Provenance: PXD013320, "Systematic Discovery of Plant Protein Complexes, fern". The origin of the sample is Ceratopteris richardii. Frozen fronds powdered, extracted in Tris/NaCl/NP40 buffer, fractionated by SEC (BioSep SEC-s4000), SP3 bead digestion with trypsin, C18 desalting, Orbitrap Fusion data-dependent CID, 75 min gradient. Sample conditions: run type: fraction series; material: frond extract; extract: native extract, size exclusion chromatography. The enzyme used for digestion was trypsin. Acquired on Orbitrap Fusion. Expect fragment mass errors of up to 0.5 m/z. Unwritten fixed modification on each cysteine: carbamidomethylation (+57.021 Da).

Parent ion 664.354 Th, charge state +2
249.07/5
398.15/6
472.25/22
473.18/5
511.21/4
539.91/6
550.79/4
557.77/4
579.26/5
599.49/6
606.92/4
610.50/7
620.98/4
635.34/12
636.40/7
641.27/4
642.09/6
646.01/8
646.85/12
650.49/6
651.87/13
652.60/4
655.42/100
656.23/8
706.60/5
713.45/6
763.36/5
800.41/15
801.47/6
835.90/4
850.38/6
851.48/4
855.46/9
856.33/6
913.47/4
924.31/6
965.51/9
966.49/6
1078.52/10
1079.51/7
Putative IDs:
* QQTGLSYYIVR, probability 0.80
Neutral mass: 1326.693 Da
Identified fragments: y5 713.45, y6 800.41, b4-NH3 398.15, b5-NH3 511.21, b8-NH3 924.31, prec-H2O(2+) 655.42, y6 iso1 801.47